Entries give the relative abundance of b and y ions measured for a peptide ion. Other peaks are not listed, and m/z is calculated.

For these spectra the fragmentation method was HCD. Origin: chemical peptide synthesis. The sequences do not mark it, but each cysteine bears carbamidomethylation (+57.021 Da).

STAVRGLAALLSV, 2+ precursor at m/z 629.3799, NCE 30
• 118.086,70 <y1>
• 205.118,697 <y2>
• 318.202,93 <y3>
• 414.240,163 <b9 2+>
• 470.782,116 <b10 2+>
• 515.294,70 <b5>
• 570.840,93 <b12 2+>
• 685.399,46 <b7>
• 756.436,116 <b8>
• 827.473,558 <b9>
• 940.557,999 <b10>
• 1053.641,511 <b11>

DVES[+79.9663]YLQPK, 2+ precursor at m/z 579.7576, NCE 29
• 147.113,200 <y1>
• 215.103,440 <b2>
• 244.166,999 <y2>
• 372.224,290 <y3>
• 485.308,180 <y4>
• 815.370,160 <y6>
• 944.412,140 <y7>

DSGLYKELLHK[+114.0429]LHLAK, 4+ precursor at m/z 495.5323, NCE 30
• 147.113,90 <y1>
• 203.066,160 <b2>
• 218.150,80 <y2>
• 260.088,60 <b3>
• 291.192,10 <y5 2+>
• 320.863,70 <y7 3+>
• 331.234,60 <y3>
• 358.557,30 <y8 3+>
• 373.172,30 <b4>
• 396.252,20 <y9 3+>
• 412.261,70 <y6 2+>
• 468.293,50 <y4>
• 480.791,280 <y7 2+>
• 481.965,50 <y11 3+>
• 536.235,10 <b5>
• 536.319,350 <y12 3+>
• 537.333,160 <y8 2+>
• 574.014,190 <y13 3+>
• 581.377,50 <y5>
• 593.021,999 <y14 3+>
• 593.875,60 <y9 2+>
• 611.672,30 <b15 3+>
• 622.032,310 <y15 3+>
• 658.396,170 <y10 2+>
• 722.443,160 <y11 2+>
• 793.373,70 <b7>
• 803.975,170 <y12 2+>
• 823.515,60 <y6>
• 906.457,40 <b8>
• 1019.541,20 <b9>

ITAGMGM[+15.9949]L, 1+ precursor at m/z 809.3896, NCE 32
• 215.139,320 <b2>
• 279.137,659 <y2>
• 286.176,20 <b3>
• 336.159,999 <y3>
• 343.198,460 <b4>
• 467.199,310 <y4>
• 474.238,160 <b5>
• 524.221,430 <y5>
• 531.260,500 <b6>
• 595.258,549 <y6>
• 678.295,180 <b7>
• 696.305,180 <y7>

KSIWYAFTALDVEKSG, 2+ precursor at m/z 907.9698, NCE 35
• 216.134,310 <b2>
• 291.166,999 <y3>
• 329.218,344 <b3>
• 420.209,241 <y4>
• 499.261,69 <b8 2+>
• 515.298,276 <b4>
• 519.277,276 <y5>
• 634.304,207 <y6>
• 678.361,310 <b5>
• 747.388,69 <y7>
• 749.398,344 <b6>
• 818.425,103 <y8>
• 896.466,276 <b7>
• 919.473,138 <y9>
• 997.514,172 <b8>
• 1066.542,172 <y10>
• 1068.551,276 <b9>
• 1137.579,207 <y11>
• 1296.662,310 <b11>
• 1300.642,103 <y12>
• 1395.731,69 <b12>

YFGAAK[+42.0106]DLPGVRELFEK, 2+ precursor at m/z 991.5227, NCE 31
• 147.113,50 <y1>
• 276.155,50 <y2>
• 311.139,130 <b2>
• 368.160,390 <b3>
• 423.224,120 <y3>
• 439.198,130 <b4>
• 536.308,60 <y4>
• 680.340,60 <b6>
• 772.428,120 <y13 2+>
• 795.367,170 <b7>
• 821.452,160 <y6>
• 836.457,330 <y15 2+>
• 908.451,70 <b8>
• 909.991,130 <y16 2+>
• 977.541,60 <y8>
• 1074.594,999 <y9>
• 1187.678,519 <y10>
• 1302.705,390 <y11>
• 1472.811,200 <y12>
• 1543.848,200 <y13>
• 1671.906,70 <y15>

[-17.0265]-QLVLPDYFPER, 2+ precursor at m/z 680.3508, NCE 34
• 175.119,90 <y1>
• 225.123,20 <b2>
• 324.192,240 <b3>
• 401.214,190 <y3>
• 437.276,20 <b4>
• 462.217,230 <y7 2+>
• 518.759,20 <y8 2+>
• 548.283,120 <y4>
• 711.346,400 <y5>
• 826.373,170 <y6>
• 923.426,999 <y7>
• 1036.510,40 <y8>